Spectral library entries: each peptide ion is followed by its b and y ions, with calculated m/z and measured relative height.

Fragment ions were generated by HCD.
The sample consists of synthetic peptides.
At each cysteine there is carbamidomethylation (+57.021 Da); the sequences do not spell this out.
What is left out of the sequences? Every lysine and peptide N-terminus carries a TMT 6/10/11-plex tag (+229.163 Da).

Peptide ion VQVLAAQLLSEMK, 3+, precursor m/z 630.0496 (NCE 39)
329.239  0.06 b1, 376.276  0.58 y1, 457.297  0.18 b2, 507.316  0.70 y2, 556.366  0.65 b3, 636.359  0.30 y3
669.450  0.66 b4, 723.391  1.00 y4, 740.487  0.90 b5, 811.524  0.46 b6, 836.475  0.32 y5, 939.582  0.66 b7
949.559  0.10 y6, 1052.667  0.10 b8

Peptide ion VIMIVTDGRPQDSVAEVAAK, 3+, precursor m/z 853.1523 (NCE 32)
329.239  0.20 b1, 376.276  0.40 y1, 777.929  0.40 b12^2, 778.933  1.00 y13^2, 1001.590  0.20 b7, 1003.599  0.20 y8
1115.109  0.40 y19^2

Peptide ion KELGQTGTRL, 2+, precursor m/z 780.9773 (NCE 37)
288.203  0.09 y2, 389.251  0.07 y3, 446.272  0.20 y4, 507.821  0.31 b5^2, 547.320  0.19 y5, 558.345  0.29 b6^2
586.856  0.37 b7^2, 587.428  0.38 b1, 637.379  0.39 b8^2, 715.430  1.00 b9^2, 716.471  0.81 b2, 732.400  0.48 y7
829.555  0.24 b3, 845.484  0.69 y8, 886.576  0.10 b4, 974.527  0.42 y9, 1014.635  0.23 b5, 1115.682  0.10 b6
1172.704  0.08 b7, 1273.752  0.16 b8

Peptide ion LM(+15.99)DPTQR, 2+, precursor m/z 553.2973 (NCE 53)
175.119  0.44 y1, 303.178  0.12 y2, 343.254  0.24 b1, 404.225  0.03 y3, 490.290  0.02 b2, 501.278  1.00 y4
605.317  0.03 b3

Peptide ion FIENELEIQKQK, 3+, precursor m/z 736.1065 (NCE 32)
376.276  1.00 y1, 377.239  1.00 b1, 490.323  0.50 b2, 495.329  0.50 y4^2, 504.334  0.50 y2, 551.871  1.00 y5^2
619.365  0.50 b3, 672.934  0.50 y7^2, 794.477  0.50 y9^2, 851.993  0.50 b10^2, 858.998  1.00 y10^2, 862.451  1.00 b5
915.540  1.00 y11^2, 916.022  1.00 b11^2, 1104.578  1.00 b7

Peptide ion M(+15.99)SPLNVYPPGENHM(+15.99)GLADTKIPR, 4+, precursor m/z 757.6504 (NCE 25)
422.284  0.02 y5^2, 464.238  0.02 b2, 627.667  0.01 y15^3, 660.017  0.92 y16^3, 674.374  0.04 b4, 714.372  0.11 y17^3
747.395  0.01 y18^3, 788.417  0.21 b5, 843.561  0.02 y5, 887.486  0.32 b6, 892.470  0.03 y14^2, 940.996  0.30 y15^2
989.523  1.00 y16^2, 1050.549  0.37 b7, 1071.054  0.09 y17^2